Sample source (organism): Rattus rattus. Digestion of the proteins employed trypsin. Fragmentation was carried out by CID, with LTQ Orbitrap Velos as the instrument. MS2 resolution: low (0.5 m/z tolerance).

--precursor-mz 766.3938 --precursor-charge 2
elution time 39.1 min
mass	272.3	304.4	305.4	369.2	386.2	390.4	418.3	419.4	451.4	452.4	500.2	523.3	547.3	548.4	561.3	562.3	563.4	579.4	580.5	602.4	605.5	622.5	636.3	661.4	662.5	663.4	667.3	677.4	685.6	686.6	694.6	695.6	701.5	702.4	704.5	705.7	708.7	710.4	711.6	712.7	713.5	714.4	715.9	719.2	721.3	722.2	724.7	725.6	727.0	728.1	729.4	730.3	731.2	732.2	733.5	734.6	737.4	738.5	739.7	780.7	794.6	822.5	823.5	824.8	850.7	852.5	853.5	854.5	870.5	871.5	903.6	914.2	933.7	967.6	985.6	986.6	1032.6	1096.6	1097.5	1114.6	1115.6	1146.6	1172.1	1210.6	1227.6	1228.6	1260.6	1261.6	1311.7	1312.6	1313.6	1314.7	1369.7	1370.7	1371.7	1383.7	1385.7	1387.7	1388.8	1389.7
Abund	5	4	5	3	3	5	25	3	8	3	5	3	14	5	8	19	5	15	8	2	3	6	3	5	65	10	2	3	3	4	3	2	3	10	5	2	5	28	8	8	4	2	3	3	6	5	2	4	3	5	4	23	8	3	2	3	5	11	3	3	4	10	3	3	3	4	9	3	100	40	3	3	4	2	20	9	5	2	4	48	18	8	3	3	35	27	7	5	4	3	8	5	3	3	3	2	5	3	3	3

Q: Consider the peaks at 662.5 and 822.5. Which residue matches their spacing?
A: Peak-to-peak difference 160.0; matches cysteine (C) with carbamidomethylation, residue mass 160.0.

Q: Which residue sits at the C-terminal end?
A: Arginine, R.

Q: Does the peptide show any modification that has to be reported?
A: Yes. Present: an iTRAQ 8-plex tag on the N-terminus and carbamidomethylation on C4.

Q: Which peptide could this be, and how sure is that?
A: (itraq8)-IEDC(cam)PINNPR (0.99)

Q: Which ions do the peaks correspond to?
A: 272.3 y2 | 369.2 y3-NH3 | 386.2 y3 | 390.4 a1 | 418.3 b1 | 419.4 b1 iso1 | 547.3 b2 | 548.4 b2 iso1 | 662.5 b3 | 663.4 b3 iso1 | 710.4 y6 | 711.6 y6 iso1 | 822.5 b4 | 823.5 b4 iso1 | 853.5 y7-NH3 | 854.5 y7-NH3 iso1 | 870.5 y7 | 871.5 y7 iso1 | 967.6 y8-H2O | 985.6 y8 | 986.6 y8 iso1 | 1032.6 b6 | 1096.6 y9-H2O | 1097.5 y9-NH3 | 1114.6 y9 | 1115.6 y9 iso1 | 1146.6 b7 | 1260.6 b8 | 1261.6 b8 iso1